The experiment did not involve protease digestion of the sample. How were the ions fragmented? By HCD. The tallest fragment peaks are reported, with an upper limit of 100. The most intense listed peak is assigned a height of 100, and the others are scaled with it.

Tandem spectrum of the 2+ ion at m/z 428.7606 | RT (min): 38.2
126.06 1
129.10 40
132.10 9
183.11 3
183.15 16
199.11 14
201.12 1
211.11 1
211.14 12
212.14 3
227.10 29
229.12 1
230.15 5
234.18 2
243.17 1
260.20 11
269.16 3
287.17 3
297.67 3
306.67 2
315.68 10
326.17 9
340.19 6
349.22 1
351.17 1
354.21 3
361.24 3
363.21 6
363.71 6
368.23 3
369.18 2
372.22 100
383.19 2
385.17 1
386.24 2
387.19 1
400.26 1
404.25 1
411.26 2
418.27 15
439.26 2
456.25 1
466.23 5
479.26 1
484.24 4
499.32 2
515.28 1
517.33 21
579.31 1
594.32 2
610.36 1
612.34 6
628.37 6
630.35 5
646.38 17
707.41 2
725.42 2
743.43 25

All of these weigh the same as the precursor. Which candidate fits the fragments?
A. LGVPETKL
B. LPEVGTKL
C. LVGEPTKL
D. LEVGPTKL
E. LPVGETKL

Answer: B (LPEVGTKL). Matching b and y ions: 7 for A, 13 for B, 7 for C, 7 for D and 9 for E.

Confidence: 0.99
Marked peaks: y1 (132.10), a2 (183.15), int PE-CO (199.11), y4-NH3 2+ (201.12), int EV-H2O (211.11), b2 (211.14), int TK-H2O (212.14), int PE (227.10), int EV (229.12), int TK (230.15), y2-NH3 (243.17), y2 (260.20), int GTK-H2O (269.16), int GTK (287.17), int PEV (326.17), b3 (340.19), b7-H2O 2+ (354.21), y3 (361.24), b7 2+ (363.21), y7-NH3 2+ (363.71), y7 2+ (372.22), int PEVG (383.19), int VGTK (386.24), int EVGT (387.19), y4-H2O (400.26), a4 (411.26), y4 (418.27), b4 (439.26), int PEVGT (484.24), y5-H2O (499.32), y5 (517.33), b6-H2O (579.31), int PEVGTK (612.34), y6-H2O (628.37), y6 (646.38), b7-H2O (707.41), b7 (725.42), y7 (743.43)